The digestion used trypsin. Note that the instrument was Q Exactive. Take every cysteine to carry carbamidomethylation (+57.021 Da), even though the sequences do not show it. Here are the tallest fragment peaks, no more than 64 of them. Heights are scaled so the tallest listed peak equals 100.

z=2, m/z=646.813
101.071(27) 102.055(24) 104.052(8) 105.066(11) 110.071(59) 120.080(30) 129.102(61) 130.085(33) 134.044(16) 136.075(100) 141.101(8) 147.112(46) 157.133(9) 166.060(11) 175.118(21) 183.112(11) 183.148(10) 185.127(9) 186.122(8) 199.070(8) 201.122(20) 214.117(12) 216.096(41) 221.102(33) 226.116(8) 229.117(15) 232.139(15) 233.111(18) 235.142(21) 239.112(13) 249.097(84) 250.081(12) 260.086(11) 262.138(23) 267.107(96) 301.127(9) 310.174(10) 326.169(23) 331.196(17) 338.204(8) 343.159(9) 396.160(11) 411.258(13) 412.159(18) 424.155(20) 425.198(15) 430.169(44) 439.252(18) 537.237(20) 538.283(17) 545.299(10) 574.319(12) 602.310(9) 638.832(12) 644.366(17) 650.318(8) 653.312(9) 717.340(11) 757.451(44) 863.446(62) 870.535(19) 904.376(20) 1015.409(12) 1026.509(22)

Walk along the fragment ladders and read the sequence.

Precursor (2+) at m/z 646.813: neutral mass 1291.611 Da.

y-ion ladder, read starting at the C-terminus, from H2O plus a proton (19.018):
y1 147.112: +128.094 = K
y2 262.138: +115.026 = D
y3 425.198: +163.060 = Y
y4 538.283: +113.085 = L/I
y5 653.312: +115.029 = D
y7 863.446: +210.134 = maybe L/I + P; order not shown
y8 1026.509: +163.063 = Y
From the last y ion to the whole peptide (MH+): 266.11 = maybe E + H; order not shown

Beginning at a proton (1.007), read the b ions from the N-terminus:
b2 267.107: +266.100 = maybe E + H; order not shown
b3 430.169: +163.062 = Y

From these steps alone: {266.100}Y{210.134}DLYDK. L stands for leucine or isoleucine, which have the same mass.

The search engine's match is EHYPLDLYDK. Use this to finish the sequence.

EH weighs 266.102, for the gap of 266.100.
PL weighs 210.137, for the gap of 210.134.
Peptide mass: 1291.608 Da (calculated).

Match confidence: firm, 99%
Identified fragments: 102.055 a(1); 110.071 imm(H); 129.102 y(1)-H2O; 130.085 y(1)-NH3; 136.075 imm(Y); 147.112 y(1); 201.122 internal LD-CO; 229.117 internal LD; 239.112 a(2); 249.097 b(2)-H2O; 262.138 y(2); 267.107 b(2); 301.127 internal HY; 326.169 internal PLD; 412.159 b(3)-H2O; 425.198 y(3); 430.169 b(3); 439.252 internal PLDL; 538.283 y(4); 602.310 internal PLDLY; 653.312 y(5); 717.340 internal PLDLYD; 863.446 y(7); 1026.509 y(8)